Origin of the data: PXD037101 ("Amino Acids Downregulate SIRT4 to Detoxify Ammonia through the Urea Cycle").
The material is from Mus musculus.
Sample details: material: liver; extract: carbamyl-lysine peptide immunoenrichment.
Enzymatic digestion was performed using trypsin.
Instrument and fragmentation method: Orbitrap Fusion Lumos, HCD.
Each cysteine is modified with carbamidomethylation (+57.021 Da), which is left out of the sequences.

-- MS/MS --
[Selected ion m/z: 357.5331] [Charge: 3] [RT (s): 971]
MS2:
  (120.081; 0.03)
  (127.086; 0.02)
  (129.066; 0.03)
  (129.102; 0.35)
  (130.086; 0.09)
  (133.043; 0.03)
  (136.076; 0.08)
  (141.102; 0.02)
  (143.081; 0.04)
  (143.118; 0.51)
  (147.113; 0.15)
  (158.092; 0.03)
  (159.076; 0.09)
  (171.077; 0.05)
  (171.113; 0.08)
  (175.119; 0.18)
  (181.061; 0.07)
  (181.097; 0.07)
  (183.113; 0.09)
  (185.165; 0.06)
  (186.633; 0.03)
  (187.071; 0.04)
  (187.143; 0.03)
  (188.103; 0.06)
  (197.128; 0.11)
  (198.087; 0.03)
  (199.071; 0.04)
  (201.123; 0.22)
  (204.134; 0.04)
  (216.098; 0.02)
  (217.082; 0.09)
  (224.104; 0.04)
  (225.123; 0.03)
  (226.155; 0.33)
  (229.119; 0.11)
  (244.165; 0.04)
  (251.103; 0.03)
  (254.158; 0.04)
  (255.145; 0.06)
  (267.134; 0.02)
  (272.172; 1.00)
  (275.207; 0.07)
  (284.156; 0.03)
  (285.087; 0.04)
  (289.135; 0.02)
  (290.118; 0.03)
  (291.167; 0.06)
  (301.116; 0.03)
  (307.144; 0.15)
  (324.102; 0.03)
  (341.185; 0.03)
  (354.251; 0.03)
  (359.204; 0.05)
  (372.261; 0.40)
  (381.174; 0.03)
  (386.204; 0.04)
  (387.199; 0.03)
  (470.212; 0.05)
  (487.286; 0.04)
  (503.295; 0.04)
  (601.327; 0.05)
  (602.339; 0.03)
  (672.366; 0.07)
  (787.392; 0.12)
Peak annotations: 147.113 y1 +K, 275.207 y2 +K, 372.261 y3 +P, 186.633 y3++, 487.286 y4 +D, 601.327 y5 +N, 672.366 y6 +A, 787.392 y7 +D, 171.113 b2 +AV, 129.102 y1-H2O, 130.086 y1-NH3, 354.251 y3-H2O, 143.118 a2, 301.116 int DAN
Top candidate: AVLDANDPKK
ID confidence: confident
Modified residues: none
Formula: C46H79N13O16
Species: Mus musculus
Observed mass: 1069.577 Da
Order not shown by the fragments: A1-V2